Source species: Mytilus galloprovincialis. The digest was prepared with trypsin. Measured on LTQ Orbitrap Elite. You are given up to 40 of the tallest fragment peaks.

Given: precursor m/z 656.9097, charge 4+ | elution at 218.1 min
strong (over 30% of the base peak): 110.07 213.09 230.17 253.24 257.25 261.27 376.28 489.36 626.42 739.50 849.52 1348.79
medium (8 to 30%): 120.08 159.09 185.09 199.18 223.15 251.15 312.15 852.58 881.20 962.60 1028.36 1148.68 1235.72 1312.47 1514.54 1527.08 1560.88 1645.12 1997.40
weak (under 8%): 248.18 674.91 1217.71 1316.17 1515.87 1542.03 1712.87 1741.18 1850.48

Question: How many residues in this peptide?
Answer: The peptide is 16 residues long.

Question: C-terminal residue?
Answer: K, lysine.

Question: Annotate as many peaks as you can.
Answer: H immonium (110.07); F immonium (120.08); W immonium (159.09); internal PD-CO (185.09); internal PD (213.09); internal IH-CO (223.15); tag ion (230.17); internal IH (251.15); internal PDV (312.15); y1 (376.28); y2 (489.36); y3 (626.42); b7 2+ (674.91); y4 (739.50); b3 (849.52); y5 (852.58); b4 (962.60); b5 (1148.68); b6-H2O (1217.71); b6 (1235.72); b7 (1348.79); b9 (1560.88)

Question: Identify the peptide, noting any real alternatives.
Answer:
#1 [+229.1629]-K[+229.1629]FDLWSLPDVLIIHLK[+229.1629] | 0.99

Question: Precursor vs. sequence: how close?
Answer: Calculation gives m/z 656.9091, hence an error of +0.9 ppm.

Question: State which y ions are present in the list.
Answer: y1, y2, y3, y4 and y5.

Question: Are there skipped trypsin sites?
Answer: Count: 1. Location: after K1.

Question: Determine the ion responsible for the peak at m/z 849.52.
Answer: m/z 849.52: b3, the first 3 residues (KFD), charge 1+.